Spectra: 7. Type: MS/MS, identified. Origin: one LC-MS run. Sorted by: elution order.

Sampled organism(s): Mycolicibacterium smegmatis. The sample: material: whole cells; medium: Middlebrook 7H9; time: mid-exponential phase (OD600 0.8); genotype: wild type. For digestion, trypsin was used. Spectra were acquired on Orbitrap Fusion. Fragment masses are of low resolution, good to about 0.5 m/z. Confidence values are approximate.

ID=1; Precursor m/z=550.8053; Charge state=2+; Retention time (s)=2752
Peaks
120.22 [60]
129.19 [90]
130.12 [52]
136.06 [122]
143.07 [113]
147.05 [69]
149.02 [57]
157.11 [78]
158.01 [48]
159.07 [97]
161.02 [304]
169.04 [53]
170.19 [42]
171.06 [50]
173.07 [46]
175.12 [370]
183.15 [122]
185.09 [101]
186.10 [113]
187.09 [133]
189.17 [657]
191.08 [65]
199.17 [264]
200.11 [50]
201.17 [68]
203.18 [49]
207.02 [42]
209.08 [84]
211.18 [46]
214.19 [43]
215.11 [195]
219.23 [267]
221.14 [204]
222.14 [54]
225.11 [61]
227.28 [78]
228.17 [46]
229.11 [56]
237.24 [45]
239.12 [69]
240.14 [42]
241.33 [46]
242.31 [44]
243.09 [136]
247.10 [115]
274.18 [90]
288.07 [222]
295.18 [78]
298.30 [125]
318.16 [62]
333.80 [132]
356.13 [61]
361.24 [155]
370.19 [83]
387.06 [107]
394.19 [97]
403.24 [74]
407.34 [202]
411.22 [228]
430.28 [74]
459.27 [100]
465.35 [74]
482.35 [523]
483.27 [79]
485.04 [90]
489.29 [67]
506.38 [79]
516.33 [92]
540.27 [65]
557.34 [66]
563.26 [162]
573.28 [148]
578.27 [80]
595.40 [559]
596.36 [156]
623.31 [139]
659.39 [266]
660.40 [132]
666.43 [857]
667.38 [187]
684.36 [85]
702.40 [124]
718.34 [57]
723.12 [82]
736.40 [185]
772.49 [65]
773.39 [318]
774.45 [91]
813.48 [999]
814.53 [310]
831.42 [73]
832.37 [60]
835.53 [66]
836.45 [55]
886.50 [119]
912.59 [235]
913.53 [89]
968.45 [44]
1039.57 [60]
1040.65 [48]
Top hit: GMVFAIAHVR 99%
Modifications: none
Monoisotopic mass: 1099.5961 Da
Residues whose order the peaks leave open: G1-M2
Peak assignments: imm(F) (120.22), y_1-H2O (157.11), a_2 (161.02), b_2-H2O (171.06), y_1 (175.12), b_2 (189.17), y_2 (274.18), b_3 (288.07), y_5 2+ (298.30), y_6 2+ (333.80), y_7 2+ or a_4 (407.34), y_3 (411.22), y_4-NH3 (465.35), y_4 (482.35), y_4 isotope (483.27), b_5 (506.38), y_5 (595.40), y_5 isotope (596.36), y_6 (666.43), y_6 isotope (667.38), y_7 (813.48), y_7 isotope (814.53), y_8 (912.59), y_8 isotope (913.53)

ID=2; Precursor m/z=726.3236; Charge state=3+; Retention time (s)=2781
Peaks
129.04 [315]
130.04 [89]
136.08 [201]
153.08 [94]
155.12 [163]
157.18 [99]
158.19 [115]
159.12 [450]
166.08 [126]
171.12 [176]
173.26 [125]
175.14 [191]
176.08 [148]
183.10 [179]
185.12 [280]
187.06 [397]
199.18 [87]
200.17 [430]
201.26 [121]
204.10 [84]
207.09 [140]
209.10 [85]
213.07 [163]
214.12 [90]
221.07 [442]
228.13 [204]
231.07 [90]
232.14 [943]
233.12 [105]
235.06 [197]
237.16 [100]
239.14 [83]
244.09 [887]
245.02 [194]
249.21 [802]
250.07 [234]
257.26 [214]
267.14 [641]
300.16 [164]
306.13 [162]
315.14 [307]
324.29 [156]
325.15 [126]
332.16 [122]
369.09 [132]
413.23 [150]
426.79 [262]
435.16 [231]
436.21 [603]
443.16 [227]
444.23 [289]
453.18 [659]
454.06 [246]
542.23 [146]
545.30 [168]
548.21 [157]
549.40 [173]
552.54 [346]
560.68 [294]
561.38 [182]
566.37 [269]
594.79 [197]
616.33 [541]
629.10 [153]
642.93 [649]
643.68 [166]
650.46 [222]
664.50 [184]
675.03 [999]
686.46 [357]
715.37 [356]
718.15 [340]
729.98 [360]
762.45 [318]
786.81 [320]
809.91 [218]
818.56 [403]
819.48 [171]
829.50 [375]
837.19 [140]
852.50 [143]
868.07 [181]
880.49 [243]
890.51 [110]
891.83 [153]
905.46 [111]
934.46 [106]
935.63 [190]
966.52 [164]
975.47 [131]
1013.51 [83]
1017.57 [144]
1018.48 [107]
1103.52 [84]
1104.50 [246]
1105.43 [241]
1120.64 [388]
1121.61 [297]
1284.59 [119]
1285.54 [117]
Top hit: DAGAQVISSPM(+15.99)SHDDVDNFR 99%
Modifications: oxidation on M11
Monoisotopic mass: 2175.9491 Da
Residues whose order the peaks leave open: D1-A2, I7-S8, P10-M11, V16-D17, N18-F19
Peak assignments: a_2 (159.12), y_1 (175.14), b_2 (187.06), b_3 (244.09), b_4 (315.14), y_3 (436.21), b_5 (443.16), b_6 (542.23), y_5 (650.46), y_11 2+ (675.03), y_12 2+ (718.15), y_14 2+ (818.56), b_9 (829.50), y_15 2+ (868.07), y_7 (880.49), y_8 (1017.57), y_8 isotope (1018.48), y_9 (1104.50)

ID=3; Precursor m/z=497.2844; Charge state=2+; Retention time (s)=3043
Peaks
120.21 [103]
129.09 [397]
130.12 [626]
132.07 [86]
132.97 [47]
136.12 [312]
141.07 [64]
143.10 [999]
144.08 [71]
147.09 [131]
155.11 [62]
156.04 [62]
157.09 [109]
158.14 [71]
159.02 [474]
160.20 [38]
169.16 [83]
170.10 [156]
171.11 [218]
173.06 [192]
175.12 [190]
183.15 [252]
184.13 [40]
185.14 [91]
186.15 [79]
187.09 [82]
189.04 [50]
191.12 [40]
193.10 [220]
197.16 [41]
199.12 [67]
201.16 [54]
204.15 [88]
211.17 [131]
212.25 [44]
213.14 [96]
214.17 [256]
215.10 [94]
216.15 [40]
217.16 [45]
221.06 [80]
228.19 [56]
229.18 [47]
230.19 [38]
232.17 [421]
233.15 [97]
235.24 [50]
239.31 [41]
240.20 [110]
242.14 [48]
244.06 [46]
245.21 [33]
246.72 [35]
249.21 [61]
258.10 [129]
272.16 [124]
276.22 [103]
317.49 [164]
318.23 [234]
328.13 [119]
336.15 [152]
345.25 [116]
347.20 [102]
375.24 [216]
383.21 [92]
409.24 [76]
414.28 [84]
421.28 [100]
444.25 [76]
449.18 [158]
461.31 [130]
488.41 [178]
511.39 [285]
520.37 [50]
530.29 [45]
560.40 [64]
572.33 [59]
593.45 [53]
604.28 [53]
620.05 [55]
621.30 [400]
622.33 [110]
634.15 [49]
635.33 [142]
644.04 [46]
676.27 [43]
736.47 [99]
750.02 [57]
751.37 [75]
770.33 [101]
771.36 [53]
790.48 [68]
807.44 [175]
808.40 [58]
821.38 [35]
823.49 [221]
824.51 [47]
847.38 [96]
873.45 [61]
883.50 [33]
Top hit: GISTFIVEK 99%
Modifications: none
Monoisotopic mass: 992.5542 Da
Residues whose order the peaks leave open: G1-I2, F5-I6
Peak assignments: imm(F) (120.21), y_1-H2O (129.09), y_1-NH3 (130.12), a_2 (143.10), y_1 (147.09), b_2 (171.11), b_3-H2O (240.20), b_3 (258.10), y_2 (276.22), y_5 2+ (318.23), y_3 (375.24), y_5 (635.33), y_6 (736.47), y_7 (823.49), y_7 isotope (824.51), b_8 (847.38)

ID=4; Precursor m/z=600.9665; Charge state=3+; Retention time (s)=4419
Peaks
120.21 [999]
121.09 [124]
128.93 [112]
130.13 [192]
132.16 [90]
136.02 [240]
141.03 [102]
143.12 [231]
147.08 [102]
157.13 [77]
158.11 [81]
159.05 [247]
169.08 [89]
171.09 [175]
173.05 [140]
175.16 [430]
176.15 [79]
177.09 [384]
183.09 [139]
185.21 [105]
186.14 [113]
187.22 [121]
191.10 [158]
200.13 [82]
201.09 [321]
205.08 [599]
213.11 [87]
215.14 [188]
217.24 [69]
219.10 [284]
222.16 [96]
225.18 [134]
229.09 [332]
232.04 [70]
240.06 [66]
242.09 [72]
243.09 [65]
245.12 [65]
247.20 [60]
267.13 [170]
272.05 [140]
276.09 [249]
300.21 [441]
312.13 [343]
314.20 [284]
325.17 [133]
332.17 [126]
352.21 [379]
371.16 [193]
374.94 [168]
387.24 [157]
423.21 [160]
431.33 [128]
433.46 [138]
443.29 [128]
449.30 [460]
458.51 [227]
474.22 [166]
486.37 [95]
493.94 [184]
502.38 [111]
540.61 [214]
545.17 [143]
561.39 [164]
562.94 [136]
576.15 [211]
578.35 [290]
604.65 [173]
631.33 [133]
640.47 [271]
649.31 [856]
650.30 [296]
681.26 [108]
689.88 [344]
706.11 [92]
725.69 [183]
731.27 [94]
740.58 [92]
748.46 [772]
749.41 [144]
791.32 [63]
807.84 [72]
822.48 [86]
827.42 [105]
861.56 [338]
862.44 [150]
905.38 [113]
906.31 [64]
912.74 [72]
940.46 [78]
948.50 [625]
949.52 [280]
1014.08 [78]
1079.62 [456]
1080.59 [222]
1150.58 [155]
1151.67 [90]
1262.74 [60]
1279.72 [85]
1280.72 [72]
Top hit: FGFAVEAMSLVAEHHR 99%
Modifications: none
Monoisotopic mass: 1799.8777 Da
Residues whose order the peaks leave open: none
Peak assignments: imm(F) (120.21), y_1-NH3 (158.11), y_1 (175.16), a_2 (177.09), b_2 (205.08), y_3 2+ (225.18), y_2 (312.13), y_5 2+ (325.17), b_3 (352.21), y_6 2+ (374.94), b_4 (423.21), y_7 2+ or y_3-H2O (431.33), y_3 (449.30), y_9 2+ (540.61), y_4 (578.35), y_5-H2O or y_11-H2O 2+ (631.33), y_11 2+ (640.47), y_5 (649.31), y_5 isotope (650.30), y_12 2+ (689.88), y_13 2+ (725.69), y_6 (748.46), y_6 isotope (749.41), y_15 2+ (827.42), y_7 (861.56), y_7 isotope (862.44), b_9 (940.46), y_8 (948.50), y_8 isotope (949.52), y_9 (1079.62), y_9 isotope (1080.59), y_10 (1150.58), y_10 isotope (1151.67), y_11 (1279.72), y_11 isotope (1280.72)

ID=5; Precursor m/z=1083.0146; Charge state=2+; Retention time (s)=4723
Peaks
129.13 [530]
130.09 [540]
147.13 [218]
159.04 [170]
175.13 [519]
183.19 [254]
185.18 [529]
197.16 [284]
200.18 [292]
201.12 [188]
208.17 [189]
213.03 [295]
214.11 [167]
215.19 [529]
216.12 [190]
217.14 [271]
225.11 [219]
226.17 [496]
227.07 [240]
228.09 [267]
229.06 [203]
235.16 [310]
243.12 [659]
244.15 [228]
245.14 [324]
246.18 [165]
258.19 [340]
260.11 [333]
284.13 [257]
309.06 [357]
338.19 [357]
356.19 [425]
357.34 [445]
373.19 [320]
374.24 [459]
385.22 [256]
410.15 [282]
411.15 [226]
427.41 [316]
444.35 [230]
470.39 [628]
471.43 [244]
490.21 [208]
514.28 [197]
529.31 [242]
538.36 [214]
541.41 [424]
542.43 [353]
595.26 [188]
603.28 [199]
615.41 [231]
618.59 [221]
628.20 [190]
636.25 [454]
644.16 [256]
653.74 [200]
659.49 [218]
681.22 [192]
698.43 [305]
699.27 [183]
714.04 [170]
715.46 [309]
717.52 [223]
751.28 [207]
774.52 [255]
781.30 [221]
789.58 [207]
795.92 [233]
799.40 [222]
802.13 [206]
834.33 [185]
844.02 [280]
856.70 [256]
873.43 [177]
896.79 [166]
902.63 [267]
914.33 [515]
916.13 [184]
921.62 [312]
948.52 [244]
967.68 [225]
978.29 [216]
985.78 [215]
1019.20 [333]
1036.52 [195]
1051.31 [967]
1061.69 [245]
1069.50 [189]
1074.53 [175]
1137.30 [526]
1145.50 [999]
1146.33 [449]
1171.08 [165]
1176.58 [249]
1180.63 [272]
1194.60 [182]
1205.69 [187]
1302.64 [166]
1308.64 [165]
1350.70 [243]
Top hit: KPM(+15.99)PTWGSDLDGIDFDNIK 99%
Modifications: oxidation on M3
Monoisotopic mass: 2164.0147 Da
Residues whose order the peaks leave open: T5-L10, G12-I13, F15-D16
Peak assignments: y_1-H2O (129.13), y_1 (147.13), imm(W) (159.04), b_2-H2O (208.17), b_2 (226.17), y_2 (260.11), y_3-H2O or b_3-NH3 (356.19), b_3 (373.19), y_3 (374.24), b_4 (470.39), b_4 isotope (471.43), y_5 (636.25), y_6 (751.28), a_8 (873.43), y_8 (921.62), y_18 2+ (1019.20), y_9 (1036.52)

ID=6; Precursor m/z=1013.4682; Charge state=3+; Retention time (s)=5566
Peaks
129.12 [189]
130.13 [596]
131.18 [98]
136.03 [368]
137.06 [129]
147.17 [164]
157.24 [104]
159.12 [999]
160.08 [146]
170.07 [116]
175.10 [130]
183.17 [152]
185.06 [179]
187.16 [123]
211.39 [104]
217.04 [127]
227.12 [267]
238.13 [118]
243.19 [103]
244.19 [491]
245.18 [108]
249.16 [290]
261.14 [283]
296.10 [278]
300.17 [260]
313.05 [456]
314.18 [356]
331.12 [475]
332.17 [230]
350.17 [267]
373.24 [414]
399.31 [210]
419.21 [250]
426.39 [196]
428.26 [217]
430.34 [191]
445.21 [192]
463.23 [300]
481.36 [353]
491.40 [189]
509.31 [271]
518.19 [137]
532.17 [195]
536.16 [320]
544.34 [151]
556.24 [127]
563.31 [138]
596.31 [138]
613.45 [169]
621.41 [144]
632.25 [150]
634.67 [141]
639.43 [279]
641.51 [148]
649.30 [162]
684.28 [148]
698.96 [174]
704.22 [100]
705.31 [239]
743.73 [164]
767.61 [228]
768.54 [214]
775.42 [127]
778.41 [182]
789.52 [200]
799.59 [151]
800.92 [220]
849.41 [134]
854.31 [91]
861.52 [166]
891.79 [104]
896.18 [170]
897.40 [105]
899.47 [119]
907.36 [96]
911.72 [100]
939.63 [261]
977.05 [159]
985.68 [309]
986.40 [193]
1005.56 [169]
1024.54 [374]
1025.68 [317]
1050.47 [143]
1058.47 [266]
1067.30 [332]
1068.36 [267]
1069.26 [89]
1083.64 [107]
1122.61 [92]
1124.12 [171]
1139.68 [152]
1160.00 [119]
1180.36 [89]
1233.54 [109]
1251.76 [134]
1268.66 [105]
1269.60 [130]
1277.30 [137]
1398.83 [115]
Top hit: WGSLYDALYGTDVISEEDGAEKGTGYNK 99%
Modifications: none
Monoisotopic mass: 3037.3829 Da
Residues whose order the peaks leave open: W1-G2, L4-L8, G10-V13, I14-E16, G19-K22, G23-T24, G25-Y26
Peak assignments: y_1-H2O (129.12), y_1-NH3 (130.13), imm(Y) (136.03), y_1 (147.17), imm(W) (159.12), y_2-H2O (243.19), b_2 (244.19), y_2 (261.14), b_3 (331.12), y_4-H2O (463.23), y_4 (481.36), y_6 (639.43), b_7-H2O (775.42), y_15 2+ (799.59), y_19 2+ (985.68), y_10 (1024.54), y_20 2+ (1067.30), y_11 (1139.68), y_12 (1268.66)

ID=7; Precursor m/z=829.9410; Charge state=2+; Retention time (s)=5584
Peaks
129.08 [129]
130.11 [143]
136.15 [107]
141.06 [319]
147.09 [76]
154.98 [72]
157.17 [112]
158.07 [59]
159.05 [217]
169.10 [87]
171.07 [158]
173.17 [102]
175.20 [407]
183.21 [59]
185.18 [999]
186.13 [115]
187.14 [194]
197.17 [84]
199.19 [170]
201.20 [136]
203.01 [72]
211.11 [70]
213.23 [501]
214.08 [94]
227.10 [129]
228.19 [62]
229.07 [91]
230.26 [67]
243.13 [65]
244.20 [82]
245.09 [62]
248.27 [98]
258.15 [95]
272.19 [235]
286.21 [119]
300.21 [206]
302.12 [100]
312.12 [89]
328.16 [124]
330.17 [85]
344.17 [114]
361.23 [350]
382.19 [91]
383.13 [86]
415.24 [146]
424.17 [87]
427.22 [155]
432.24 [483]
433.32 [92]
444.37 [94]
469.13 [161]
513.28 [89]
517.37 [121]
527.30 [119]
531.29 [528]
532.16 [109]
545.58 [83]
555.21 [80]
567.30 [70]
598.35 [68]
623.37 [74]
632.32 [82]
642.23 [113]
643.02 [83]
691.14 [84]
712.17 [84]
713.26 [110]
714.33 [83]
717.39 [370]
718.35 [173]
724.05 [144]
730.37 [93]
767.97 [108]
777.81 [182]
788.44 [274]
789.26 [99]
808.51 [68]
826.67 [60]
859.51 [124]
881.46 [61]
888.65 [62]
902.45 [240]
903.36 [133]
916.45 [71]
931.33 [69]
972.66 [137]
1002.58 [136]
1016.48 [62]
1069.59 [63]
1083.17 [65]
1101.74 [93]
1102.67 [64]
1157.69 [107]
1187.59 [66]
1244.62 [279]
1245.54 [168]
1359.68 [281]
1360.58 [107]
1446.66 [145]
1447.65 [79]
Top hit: LWDSGQINLDGLVTK 90%
Modifications: none
Monoisotopic mass: 1657.8675 Da
Residues whose order the peaks leave open: L1-W2, G5-Q6, N8-L9, G11-V13
Peak assignments: y_1-H2O (129.08), y_1-NH3 (130.11), y_1 (147.09), imm(W) (159.05), y_2 (248.27), a_2 (272.19), b_2 (300.21), y_3-NH3 (330.17), b_3 (415.24), y_5 (517.37), a_5 (531.29), y_6 (632.32), y_8 (859.51), y_9 (972.66), y_11 (1157.69), y_12 (1244.62), y_12 isotope (1245.54), y_13 (1359.68), y_13 isotope (1360.58)